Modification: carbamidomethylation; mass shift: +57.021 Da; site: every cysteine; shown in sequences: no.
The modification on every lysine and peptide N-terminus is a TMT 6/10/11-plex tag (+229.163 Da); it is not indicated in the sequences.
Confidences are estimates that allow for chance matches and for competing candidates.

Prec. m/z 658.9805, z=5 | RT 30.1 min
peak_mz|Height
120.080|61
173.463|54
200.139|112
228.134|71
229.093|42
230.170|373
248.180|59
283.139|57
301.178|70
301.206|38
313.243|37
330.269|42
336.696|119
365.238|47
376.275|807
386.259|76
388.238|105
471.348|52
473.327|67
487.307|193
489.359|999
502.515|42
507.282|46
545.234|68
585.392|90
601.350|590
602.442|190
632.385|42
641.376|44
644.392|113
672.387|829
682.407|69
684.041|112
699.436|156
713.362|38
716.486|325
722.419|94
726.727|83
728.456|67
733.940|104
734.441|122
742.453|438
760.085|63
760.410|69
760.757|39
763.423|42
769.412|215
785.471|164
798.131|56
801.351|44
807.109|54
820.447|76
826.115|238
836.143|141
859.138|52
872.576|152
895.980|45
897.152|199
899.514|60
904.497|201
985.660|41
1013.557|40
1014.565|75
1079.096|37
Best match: no reliable match

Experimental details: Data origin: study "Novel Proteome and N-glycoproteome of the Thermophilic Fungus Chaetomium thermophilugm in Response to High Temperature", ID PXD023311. The sample comes from Thermochaetoides thermophila. Proteins were digested with trypsin. Note that the data were acquired on Q Exactive Plus with HCD fragmentation.